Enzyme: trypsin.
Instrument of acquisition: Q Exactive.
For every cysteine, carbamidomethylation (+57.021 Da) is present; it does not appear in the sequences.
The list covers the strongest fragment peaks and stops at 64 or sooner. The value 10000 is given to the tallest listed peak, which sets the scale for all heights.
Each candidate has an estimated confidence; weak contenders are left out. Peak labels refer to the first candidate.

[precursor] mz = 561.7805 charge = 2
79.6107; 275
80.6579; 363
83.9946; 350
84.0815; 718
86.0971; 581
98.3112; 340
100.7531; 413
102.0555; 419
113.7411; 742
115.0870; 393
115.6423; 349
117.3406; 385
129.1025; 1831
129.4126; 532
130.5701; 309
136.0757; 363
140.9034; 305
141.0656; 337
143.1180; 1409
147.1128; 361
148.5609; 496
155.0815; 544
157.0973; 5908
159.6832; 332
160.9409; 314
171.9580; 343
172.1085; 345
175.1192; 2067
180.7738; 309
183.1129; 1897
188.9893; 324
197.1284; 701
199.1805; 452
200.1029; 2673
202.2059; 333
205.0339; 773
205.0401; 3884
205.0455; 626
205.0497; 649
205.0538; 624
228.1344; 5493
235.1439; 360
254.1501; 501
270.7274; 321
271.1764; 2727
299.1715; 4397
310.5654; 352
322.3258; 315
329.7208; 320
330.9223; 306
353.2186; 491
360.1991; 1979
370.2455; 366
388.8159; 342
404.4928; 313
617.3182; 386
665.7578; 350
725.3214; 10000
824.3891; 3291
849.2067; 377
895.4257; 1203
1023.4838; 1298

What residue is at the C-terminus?
R, arginine.

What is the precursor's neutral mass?
Taking the proton mass 1.00728 off the m/z and then multiplying by 2 gives 1121.546 Da.

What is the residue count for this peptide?
A total of 11 residues.

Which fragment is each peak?
- 175.1192: y(1) +R
- 360.1991: y(3) +NA
- 725.3214: y(6) +YSD
- 824.3891: y(7) +V
- 895.4257: y(8) +A
- 1023.4838: y(10) +GA
- 157.0973: b(2) +VG
- 228.1344: b(3) +A
- 299.1715: b(4) +A
- 129.1025: a(2)
- 271.1764: a(4)
- 200.1029: internal GAA
- 136.0757: Y immonium

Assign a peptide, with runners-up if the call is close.
VGAAVYSDNAR (0.99)